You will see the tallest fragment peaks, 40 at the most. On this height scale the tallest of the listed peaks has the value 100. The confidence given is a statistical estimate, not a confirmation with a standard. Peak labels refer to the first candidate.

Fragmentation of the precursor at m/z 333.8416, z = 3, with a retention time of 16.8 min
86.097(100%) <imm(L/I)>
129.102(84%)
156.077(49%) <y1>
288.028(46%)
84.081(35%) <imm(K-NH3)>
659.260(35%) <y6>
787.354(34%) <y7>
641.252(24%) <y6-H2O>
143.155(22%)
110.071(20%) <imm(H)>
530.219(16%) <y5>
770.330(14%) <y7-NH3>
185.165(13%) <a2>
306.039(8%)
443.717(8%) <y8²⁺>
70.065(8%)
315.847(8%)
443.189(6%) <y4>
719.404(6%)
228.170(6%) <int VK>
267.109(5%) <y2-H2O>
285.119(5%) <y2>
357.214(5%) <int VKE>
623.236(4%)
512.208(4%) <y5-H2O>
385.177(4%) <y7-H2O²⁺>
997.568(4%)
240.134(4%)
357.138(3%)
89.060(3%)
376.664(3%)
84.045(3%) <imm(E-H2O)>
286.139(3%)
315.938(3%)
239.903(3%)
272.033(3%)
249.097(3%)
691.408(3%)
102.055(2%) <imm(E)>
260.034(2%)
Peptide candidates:
1. LVKESGTEH (0.99)
Monoisotopic mass: 998.5033 Da
Error: -0.3 ppm
Intensity explained: 64%
Species: Homo sapiens
Order not shown by the fragments: G6-T7

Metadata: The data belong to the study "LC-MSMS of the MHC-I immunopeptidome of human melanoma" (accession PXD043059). The analysed material came from Homo sapiens. Experimental condition: extract: MHC class I immunoprecipitated peptides. Enzyme field: none; sample not digested. Instrument for these spectra: orbitrap.